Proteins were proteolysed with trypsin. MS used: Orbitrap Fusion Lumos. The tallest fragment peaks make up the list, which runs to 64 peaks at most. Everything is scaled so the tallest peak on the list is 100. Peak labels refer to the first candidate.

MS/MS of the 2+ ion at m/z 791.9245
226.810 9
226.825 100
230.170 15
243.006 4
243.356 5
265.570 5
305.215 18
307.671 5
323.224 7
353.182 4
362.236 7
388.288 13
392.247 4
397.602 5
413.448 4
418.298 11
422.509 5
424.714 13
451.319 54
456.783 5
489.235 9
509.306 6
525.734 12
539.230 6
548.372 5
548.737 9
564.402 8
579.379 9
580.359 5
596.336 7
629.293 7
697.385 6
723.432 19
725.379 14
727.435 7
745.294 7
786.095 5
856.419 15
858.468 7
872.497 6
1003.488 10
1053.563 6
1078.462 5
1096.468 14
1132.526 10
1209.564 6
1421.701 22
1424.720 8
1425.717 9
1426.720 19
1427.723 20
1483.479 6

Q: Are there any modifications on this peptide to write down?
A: Yes, this peptide has a TMTpro tag on the N-terminus and a TMTpro tag on K8.

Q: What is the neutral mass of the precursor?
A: Result 1581.834 Da; calc: (m/z − 1.00728) × 2.

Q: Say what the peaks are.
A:
- y1+ +K(+304.21), 451.319
- y2+ +E, 580.359
- y3+ +F, 727.435
- y4+ +M, 858.468
- b1+ +(+304.21)-G, 362.236
- b2+ +F, 509.306
- b3+ +S, 596.336
- b4+ +E, 725.379
- b5+ +M, 856.419
- b6+ +F, 1003.488
- b7+ +E, 1132.526
- a4+, 697.385
- cleaved tag, 305.215

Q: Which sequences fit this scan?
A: (+304.21)-GFSEMFEK(+304.21)
Reliability: near certain

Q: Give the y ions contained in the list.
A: y1, y2, y3 and y4.

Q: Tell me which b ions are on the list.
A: b1, b2, b3, b4, b5, b6 and b7.

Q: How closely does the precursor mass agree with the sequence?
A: The calculated value is m/z 791.9252, and the resulting error is -0.9 ppm.

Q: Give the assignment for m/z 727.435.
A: At m/z 727.435 the ion is y3+, which denotes the last 3 residues (FEK), charge 1+.